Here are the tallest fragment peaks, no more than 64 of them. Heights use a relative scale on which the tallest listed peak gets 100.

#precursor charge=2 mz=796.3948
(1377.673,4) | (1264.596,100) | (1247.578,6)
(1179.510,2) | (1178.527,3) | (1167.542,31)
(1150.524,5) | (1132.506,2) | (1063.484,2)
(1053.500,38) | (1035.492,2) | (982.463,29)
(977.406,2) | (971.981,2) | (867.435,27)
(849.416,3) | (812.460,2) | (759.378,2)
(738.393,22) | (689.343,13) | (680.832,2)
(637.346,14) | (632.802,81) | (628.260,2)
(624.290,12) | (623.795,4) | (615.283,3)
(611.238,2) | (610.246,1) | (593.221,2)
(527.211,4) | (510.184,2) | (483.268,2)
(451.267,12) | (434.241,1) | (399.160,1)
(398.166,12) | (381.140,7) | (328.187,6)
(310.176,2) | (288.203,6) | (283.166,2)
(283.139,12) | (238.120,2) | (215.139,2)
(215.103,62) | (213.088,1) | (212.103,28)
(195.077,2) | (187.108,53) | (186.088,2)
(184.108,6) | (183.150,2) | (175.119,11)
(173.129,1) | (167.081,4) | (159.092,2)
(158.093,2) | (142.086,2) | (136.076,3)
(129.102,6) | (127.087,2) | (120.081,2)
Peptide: DVLPNADETWYLR, 0.99
Modifications: none
Molecular formula: C72H106N18O23
Monoisotopic mass: 1590.7678 Da
Protein's organism: Homo sapiens
Annotated peaks:
y10: 1264.60
y10 2+: 632.80
b2: 215.10
a2: 187.11
y8: 1053.50
y9: 1167.54
y7: 982.46
PN internal: 212.10
y6: 867.44
y5: 738.39
y4: 637.35
y11 2+: 689.34
y10-NH3 2+: 624.29
y3: 451.27
PNA internal: 283.14
PNAD internal: 398.17
y1: 175.12
b3: 328.19
y10-NH3: 1247.58
PN-CO internal: 184.11
y2: 288.20
y9-NH3: 1150.52
y10-H2O 2+: 623.80
PNADE internal: 527.21
y11: 1377.67
immonium Y: 136.08
y1-NH3: 158.09
NA internal: 186.09
PNADET internal: 628.26
y11-NH3 2+: 680.83
immonium W: 159.09
y8-H2O: 1035.49
b3-H2O: 310.18
y3-NH3: 434.24

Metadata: Organism: Homo sapiens. The peptide ions were fragmented by HCD.